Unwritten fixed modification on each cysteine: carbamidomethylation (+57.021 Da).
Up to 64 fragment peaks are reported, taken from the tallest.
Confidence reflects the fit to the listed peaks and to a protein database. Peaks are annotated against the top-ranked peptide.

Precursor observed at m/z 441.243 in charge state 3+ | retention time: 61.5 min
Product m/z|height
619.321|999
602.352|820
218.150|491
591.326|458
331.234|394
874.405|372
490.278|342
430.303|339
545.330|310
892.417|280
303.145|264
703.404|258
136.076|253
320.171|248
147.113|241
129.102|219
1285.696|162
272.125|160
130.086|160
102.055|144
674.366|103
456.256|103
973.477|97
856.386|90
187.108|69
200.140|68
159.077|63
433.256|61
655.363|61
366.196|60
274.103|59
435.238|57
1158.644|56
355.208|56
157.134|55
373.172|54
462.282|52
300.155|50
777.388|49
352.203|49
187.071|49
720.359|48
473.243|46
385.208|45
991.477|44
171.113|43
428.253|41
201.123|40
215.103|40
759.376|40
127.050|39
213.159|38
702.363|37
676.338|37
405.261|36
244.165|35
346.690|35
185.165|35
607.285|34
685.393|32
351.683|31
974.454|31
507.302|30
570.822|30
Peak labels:
* 147.113 = y1+
* 218.150 = y2+
* 331.234 = y3+
* 430.303 = y4+
* 545.330 = y5+
* 602.352 = y6+
* 703.404 = y7+
* 352.203 = y7++
* 1158.644 = y11+
* 320.171 = b2+
* 433.256 = b3+
* 490.278 = b4+
* 619.321 = b5+
* 777.388 = b7+
* 892.417 = b8+
* 991.477 = b9+
* 129.102 = y1-H2O+
* 130.086 = y1-NH3+
* 200.140 = y2-H2O+
* 201.123 = y2-NH3+
* 685.393 = y7-H2O+
* 570.822 = y11-H2O++
* 303.145 = b2-NH3+
* 702.363 = b6-H2O+
* 351.683 = b6-H2O++
* 759.376 = b7-H2O+
* 874.405 = b8-H2O+
* 973.477 = b9-H2O+
* 974.454 = b9-NH3+
* 405.261 = a3+
* 462.282 = a4+
* 591.326 = a5+
* 435.238 = precursor-H2O+++
* 159.077 = int TG
* 171.113 = int LG
* 185.165 = int VI-CO
* 187.071 = int GE
* 187.108 = int DV-CO
* 213.159 = int VI
* 215.103 = int DV
* 272.125 = int GDV
* 274.103 = int TGD
* 300.155 = int LGE
* 373.172 = int TGDV
* 385.208 = int GDVI
* 456.256 = int RLGE
* 102.055 = Imm-E
* 136.076 = Imm-Y
Peptide: YRLGETGDVIAK [99%]
Chemical formula: C58H96N16O19
Monoisotopic mass: 1320.7038 Da
Share of listed intensity explained: 90%
Bond coverage: 11 of 11
Measured neutral mass: 1320.707 Da
Order taken from the database: none

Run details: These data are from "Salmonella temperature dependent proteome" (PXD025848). Biological source: Salmonella enterica subsp. enterica serovar Typhimurium str. 14028S. Sample details: strain: 14028s (NCTC 12023); genotype: wild type; material: whole cell lysate; treatment: growth temperature 20 °C; medium: LB medium. Digestion was done with trypsin. The experiment used Q Exactive as its mass spectrometer.